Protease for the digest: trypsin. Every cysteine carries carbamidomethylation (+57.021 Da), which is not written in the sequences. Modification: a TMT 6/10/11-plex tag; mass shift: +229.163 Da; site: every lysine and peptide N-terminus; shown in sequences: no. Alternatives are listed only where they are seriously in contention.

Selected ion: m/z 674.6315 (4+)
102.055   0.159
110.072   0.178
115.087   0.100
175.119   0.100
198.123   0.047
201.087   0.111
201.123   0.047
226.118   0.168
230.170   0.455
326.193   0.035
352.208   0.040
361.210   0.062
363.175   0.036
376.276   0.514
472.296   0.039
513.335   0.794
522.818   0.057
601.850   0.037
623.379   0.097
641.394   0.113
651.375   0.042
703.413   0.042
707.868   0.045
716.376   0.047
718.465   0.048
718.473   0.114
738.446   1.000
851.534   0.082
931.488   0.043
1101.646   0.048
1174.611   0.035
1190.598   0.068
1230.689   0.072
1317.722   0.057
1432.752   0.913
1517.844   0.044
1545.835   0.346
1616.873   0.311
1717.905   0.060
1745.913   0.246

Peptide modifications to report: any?
No, none.

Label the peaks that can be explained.
376.276 y1, 513.335 y2, 641.394 y3, 738.446 y4, 851.534 y5, 361.210 b1, 718.465 b2, 472.296 b5++, 522.818 b6++, 1101.646 b7, 1230.689 b8, 1317.722 b9, 1432.752 b10, 1545.835 b11, 1616.873 b12, 1745.913 b13, 623.379 y9-H2O++, 707.868 b10-H2O++, 1517.844 a11, 198.123 int(PQ-CO), 201.087 int(AE), 226.118 int(PQ), 363.175 int(PQH), 102.055 Imm-E, 110.072 Imm-H, 230.170 cleaved tag

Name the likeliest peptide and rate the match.
* MKPGATGESDLAEVLPQHK - 0.99

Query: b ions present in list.
b1, b2, b5, b6, b7, b8, b9, b10, b11, b12 and b13.

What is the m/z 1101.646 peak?
The signal at m/z 1101.646 is annotated b7: the first 7 residues (MKPGATG), charge 1+.